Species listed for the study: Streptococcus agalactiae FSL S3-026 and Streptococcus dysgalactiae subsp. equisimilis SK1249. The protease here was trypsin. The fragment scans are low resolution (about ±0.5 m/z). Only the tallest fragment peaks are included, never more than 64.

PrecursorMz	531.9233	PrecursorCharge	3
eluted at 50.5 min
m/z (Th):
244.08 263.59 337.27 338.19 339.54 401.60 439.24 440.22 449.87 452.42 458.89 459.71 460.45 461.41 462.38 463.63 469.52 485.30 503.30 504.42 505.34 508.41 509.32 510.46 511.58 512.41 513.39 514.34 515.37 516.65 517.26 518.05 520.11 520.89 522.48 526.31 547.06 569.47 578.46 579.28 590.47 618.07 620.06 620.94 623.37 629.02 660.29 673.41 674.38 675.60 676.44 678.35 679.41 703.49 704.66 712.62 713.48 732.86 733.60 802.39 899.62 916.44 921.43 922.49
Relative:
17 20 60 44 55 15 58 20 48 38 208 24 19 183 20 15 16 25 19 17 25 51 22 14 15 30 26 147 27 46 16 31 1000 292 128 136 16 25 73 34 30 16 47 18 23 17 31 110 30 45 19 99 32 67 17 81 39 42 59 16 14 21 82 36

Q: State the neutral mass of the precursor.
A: 1592.748 Da. Working: subtract the proton mass 1.00728 from the m/z, then multiply by 3.

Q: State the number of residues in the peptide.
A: A total of 14 residues.

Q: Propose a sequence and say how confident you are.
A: VASTYGVNEFSTYR - 0.99

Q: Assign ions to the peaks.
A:
439.24,y3
440.22,y3 isotope
458.89,y7++
461.41,b9++
526.31,y4
578.46,b11++
673.41,y5
674.38,y5 isotope
678.35,b7
679.41,b7 isotope
712.62,y12++
916.44,y7
921.43,b9
922.49,b9 isotope

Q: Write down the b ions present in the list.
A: b7, b9 and b11.